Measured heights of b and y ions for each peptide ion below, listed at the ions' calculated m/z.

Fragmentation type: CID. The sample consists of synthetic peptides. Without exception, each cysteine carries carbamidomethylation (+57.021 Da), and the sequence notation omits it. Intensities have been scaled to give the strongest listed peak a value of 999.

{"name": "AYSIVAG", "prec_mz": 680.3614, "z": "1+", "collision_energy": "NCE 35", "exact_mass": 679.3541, "mz": [322.140, 435.224, 446.261, 534.292, 605.329], "i": [30, 100, 30, 569, 999], "label": ["b3", "b4", "y5", "b5", "b6"]}

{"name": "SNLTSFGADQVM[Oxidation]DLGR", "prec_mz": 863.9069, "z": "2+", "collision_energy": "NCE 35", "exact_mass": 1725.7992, "mz": [315.166, 345.224, 416.214, 460.251, 503.246, 607.287, 612.788, 650.314, 656.304, 706.355, 707.336, 763.369, 778.373, 820.391, 834.414, 893.400, 949.441, 1020.478, 1021.458, 1077.499, 1120.527, 1224.568, 1267.562, 1311.600, 1382.589, 1412.647, 1495.673, 1552.695], "i": [40, 90, 80, 160, 30, 310, 40, 110, 50, 290, 140, 190, 100, 20, 210, 60, 509, 240, 150, 999, 120, 440, 70, 400, 60, 150, 130, 30], "label": ["b3", "y3", "b4", "y4", "b5", "y5", "y11²⁺", "b6", "y12²⁺", "y6", "b7", "y14²⁺", "b8", "y15²⁺", "y7", "b9", "y8", "y9", "b10", "y10", "b11", "y11", "b12", "y12", "b13", "y13", "b14", "b15"]}

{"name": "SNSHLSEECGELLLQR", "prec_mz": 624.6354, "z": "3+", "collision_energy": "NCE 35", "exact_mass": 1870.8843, "mz": [265.176, 289.114, 303.178, 321.719, 386.240, 414.751, 416.262, 442.691, 494.766, 522.706, 529.346, 539.257, 551.217, 559.287, 615.738, 642.430, 667.324, 672.280, 728.822, 755.332, 771.472, 785.364, 828.494, 835.912, 849.394, 884.374, 892.933, 988.524, 1044.405, 1101.427, 1230.469, 1343.553], "i": [20, 10, 280, 60, 40, 20, 819, 70, 100, 240, 609, 60, 90, 60, 679, 460, 20, 769, 999, 90, 100, 290, 230, 10, 340, 80, 20, 50, 50, 30, 70, 20], "label": ["y4²⁺", "b3", "y2", "y5²⁺", "y6²⁺", "y7²⁺", "y3", "b8²⁺", "y8²⁺", "b9²⁺", "y4", "b5", "b10²⁺", "y9²⁺", "b11²⁺", "y5", "y11²⁺", "b12²⁺", "b13²⁺", "b7", "y6", "b14²⁺", "y7", "y14²⁺", "b15²⁺", "b8", "y15²⁺", "y8", "b9", "b10", "b11", "b12"]}

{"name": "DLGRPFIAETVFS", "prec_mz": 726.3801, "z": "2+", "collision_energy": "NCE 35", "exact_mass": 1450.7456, "mz": [253.118, 352.187, 442.241, 453.234, 550.790, 582.277, 583.814, 600.325, 612.325, 653.314, 668.867, 673.859, 686.362, 799.446, 870.483, 999.526, 1010.519, 1100.573, 1199.642], "i": [130, 10, 40, 30, 160, 50, 10, 490, 50, 70, 80, 999, 30, 90, 40, 100, 30, 80, 490], "label": ["y2", "y3", "b4", "y4", "b10²⁺", "y5", "y10²⁺", "b11²⁺", "y11²⁺", "y6", "y12²⁺", "b12²⁺", "b6", "b7", "b8", "b9", "y9", "b10", "b11"]}

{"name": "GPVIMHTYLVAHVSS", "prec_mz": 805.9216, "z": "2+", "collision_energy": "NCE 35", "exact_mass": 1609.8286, "mz": [254.150, 356.703, 367.234, 368.694, 429.209, 438.235, 450.226, 488.759, 498.274, 500.246, 556.302, 557.288, 591.821, 599.315, 635.333, 660.350, 679.350, 709.884, 712.399, 728.884, 736.381, 753.400, 777.411, 875.462, 899.444, 976.510, 1012.528, 1111.597, 1113.569, 1182.634, 1244.609, 1319.693, 1357.693], "i": [18, 36, 54, 54, 73, 54, 36, 54, 91, 218, 91, 291, 54, 236, 91, 708, 91, 944, 182, 54, 91, 999, 654, 73, 54, 73, 109, 309, 164, 309, 73, 18, 36], "label": ["b3", "y7²⁺", "b4", "b7²⁺", "y4", "y8²⁺", "b8²⁺", "y9²⁺", "b5", "y5", "b10²⁺", "y10²⁺", "b11²⁺", "y6", "b6", "b12²⁺", "y12²⁺", "b13²⁺", "y7", "y13²⁺", "b7", "b14²⁺", "y14²⁺", "y8", "b8", "y9", "b9", "b10", "y10", "b11", "y11", "b12", "y12"]}

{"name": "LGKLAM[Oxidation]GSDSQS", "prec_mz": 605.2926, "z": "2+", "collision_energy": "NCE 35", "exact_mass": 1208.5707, "mz": [234.108, 299.208, 321.140, 412.292, 436.167, 445.226, 483.329, 488.742, 520.240, 523.199, 548.751, 552.771, 580.221, 630.364, 687.386, 727.256, 774.418, 798.293, 889.445, 911.378, 976.477, 1039.472, 1096.494], "i": [50, 70, 70, 110, 60, 80, 320, 150, 30, 70, 60, 999, 160, 360, 80, 200, 240, 110, 360, 120, 210, 20, 10], "label": ["y2", "b3", "y3", "b4", "y4", "b9²⁺", "b5", "b10²⁺", "y10²⁺", "y5", "y11²⁺", "b11²⁺", "y6", "b6", "b7", "y7", "b8", "y8", "b9", "y9", "b10", "y10", "y11"]}

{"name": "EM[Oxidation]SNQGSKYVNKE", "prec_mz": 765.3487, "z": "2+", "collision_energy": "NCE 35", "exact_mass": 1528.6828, "mz": [276.155, 277.085, 390.198, 489.267, 570.753, 606.219, 627.775, 652.330, 691.822, 700.827, 750.272, 780.425, 867.457, 878.367, 924.479, 1041.431, 1052.537, 1140.499, 1253.612, 1254.542], "i": [176, 118, 353, 176, 176, 118, 411, 764, 940, 999, 353, 235, 118, 176, 235, 294, 176, 353, 176, 294], "label": ["y2", "b2", "y3", "y4", "b10²⁺", "b5", "b11²⁺", "y5", "b12²⁺", "y12²⁺", "b7", "y6", "y7", "b8", "y8", "b9", "y9", "b10", "y11", "b11"]}

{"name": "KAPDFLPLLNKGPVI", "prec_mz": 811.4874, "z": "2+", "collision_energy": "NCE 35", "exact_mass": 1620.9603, "mz": [328.223, 385.245, 412.219, 427.279, 441.758, 475.805, 498.300, 513.340, 559.287, 605.882, 619.369, 627.382, 647.880, 663.395, 672.372, 696.406, 711.921, 740.466, 745.940, 747.440, 769.424, 853.551, 882.508, 950.603, 995.592, 1063.687, 1109.635, 1210.756, 1237.730, 1294.752, 1325.783, 1422.836, 1493.873], "i": [40, 60, 70, 30, 10, 10, 20, 90, 60, 20, 10, 140, 40, 30, 430, 30, 569, 80, 450, 250, 30, 30, 70, 999, 150, 140, 110, 140, 220, 50, 10, 90, 20], "label": ["y3", "y4", "b4", "y8²⁺", "b8²⁺", "y9²⁺", "b9²⁺", "y5", "b5", "y11²⁺", "b11²⁺", "y6", "b12²⁺", "y12²⁺", "b6", "b13²⁺", "y13²⁺", "y7", "b14²⁺", "y14²⁺", "b7", "y8", "b8", "y9", "b9", "y10", "b10", "y11", "b11", "b12", "y12", "y13", "y14"]}

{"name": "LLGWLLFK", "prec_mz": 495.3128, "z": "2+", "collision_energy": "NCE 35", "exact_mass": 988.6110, "mz": [227.175, 284.197, 294.181, 407.265, 438.771, 470.276, 520.349, 583.360, 696.444, 706.429, 763.450, 843.513, 876.534], "i": [210, 10, 40, 30, 10, 20, 30, 20, 40, 30, 999, 30, 50], "label": ["b2", "b3", "y2", "y3", "y7²⁺", "b4", "y4", "b5", "b6", "y5", "y6", "b7", "y7"]}